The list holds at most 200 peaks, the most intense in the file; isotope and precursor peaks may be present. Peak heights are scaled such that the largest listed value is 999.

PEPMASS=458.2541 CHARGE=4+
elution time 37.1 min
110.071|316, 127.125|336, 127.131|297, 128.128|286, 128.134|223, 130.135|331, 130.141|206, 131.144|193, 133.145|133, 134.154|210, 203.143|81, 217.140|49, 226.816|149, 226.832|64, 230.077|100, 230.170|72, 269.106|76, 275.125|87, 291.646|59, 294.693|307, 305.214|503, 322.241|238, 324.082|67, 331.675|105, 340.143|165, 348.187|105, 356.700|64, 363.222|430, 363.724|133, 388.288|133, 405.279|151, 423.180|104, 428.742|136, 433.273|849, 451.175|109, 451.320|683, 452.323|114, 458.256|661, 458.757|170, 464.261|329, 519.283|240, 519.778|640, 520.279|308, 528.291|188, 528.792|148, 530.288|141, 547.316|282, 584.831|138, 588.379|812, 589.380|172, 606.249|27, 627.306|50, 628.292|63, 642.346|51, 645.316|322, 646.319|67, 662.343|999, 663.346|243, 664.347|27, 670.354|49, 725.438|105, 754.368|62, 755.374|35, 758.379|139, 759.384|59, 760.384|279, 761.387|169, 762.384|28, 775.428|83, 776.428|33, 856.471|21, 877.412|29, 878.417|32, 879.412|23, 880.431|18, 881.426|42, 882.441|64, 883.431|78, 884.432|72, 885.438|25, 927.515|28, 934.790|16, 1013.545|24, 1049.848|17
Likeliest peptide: (tmtpro)-QNDLQAMHHK(tmtpro)
Certainty: 0.99
Molecular formula: C66[13C]14H130N20[15N]4O22S
Calculated monoisotopic mass: 1828.9863 Da
Precursor error: +0.5 ppm
Share of listed intensity explained: 79%
Bonds covered: 9 of 9
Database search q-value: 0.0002
Residues whose order the peaks leave open: none
Peak assignments: 110.07 immonium H, 127.13 reporter, 127.13 reporter, 128.13 reporter, 128.13 reporter, 130.14 reporter, 130.14 reporter, 131.14 reporter, 133.15 reporter, 134.15 reporter, 230.08 internal ND, 269.11 internal MH, 275.13 internal HH, 294.69 y2^2+, 305.21 cleaved tag, 340.14 internal AMH, 363.22 y3^2+, 363.72 y3^2+ M+1, 405.28 a1, 428.74 y4^2+, 433.27 b1, 451.32 y1, 452.32 y1 M+1, 458.26 parent^4+, 464.26 y5^2+, 519.78 y6-17^2+, 520.28 y6-17^2+ M+1, 528.29 y6^2+, 528.79 y6^2+ M+1, 530.29 b2-17, 547.32 b2, 584.83 y7^2+, 588.38 y2, 589.38 y2 M+1, 642.35 y8^2+, 645.32 b3-17, 646.32 b3-17 M+1, 662.34 b3, 663.35 b3 M+1, 664.35 b3 M+2, 725.44 y3, 775.43 b4, 776.43 b4 M+1, 856.47 y4, 927.52 y5

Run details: Proteolysis was carried out with trypsin. Spectra were acquired on Orbitrap Fusion Lumos.